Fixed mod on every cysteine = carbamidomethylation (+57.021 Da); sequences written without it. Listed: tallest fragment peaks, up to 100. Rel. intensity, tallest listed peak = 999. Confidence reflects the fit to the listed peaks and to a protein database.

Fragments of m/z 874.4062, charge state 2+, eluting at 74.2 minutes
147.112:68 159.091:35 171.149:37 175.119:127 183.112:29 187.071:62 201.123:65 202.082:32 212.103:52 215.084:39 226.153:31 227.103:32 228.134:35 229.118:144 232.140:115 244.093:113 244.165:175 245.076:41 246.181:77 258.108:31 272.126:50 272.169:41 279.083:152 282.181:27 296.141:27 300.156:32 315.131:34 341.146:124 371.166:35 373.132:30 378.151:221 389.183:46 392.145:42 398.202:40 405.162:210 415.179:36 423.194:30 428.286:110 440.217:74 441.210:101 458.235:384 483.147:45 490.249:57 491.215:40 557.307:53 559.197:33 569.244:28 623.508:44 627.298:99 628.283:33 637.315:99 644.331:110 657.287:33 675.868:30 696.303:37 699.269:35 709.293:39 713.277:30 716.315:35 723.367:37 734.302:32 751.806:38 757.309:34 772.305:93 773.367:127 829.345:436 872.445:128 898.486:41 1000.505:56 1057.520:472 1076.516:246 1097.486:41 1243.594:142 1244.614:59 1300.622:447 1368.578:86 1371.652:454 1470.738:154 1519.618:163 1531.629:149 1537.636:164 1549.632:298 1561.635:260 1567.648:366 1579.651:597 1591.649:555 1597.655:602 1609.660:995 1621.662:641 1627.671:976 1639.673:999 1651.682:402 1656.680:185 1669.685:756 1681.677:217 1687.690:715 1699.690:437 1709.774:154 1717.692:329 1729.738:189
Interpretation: IDADQEPNEVFEDVK
Probability: 90%
Bond coverage: 8 of 14 | Source protein: UMP-CMP kinase (g.39679, A0A1B6EIT6) | Protein positions: 190-204 | Residues whose order the peaks leave open: I1-D2, Q5-E6, P7-V10, E12-D13
Explained peaks:
m/z 1076.516: y9+
m/z 229.118: b2+
m/z 637.315: y5+
m/z 246.181: y2+
m/z 147.112: y1+
m/z 201.123: a2+
m/z 490.249: y4+
m/z 415.179: b4+
m/z 716.315: y12-NH3++
m/z 300.156: b3+

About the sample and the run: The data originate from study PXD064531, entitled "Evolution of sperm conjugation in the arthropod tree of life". Sample details: organism: Cuerna striata; material: spermatostyles (pooled from several males); extract: SDS-PAGE gel slice, in-gel tryptic digest; fraction: gel slice 4. The sample was digested using trypsin. MS used: Orbitrap Fusion Lumos.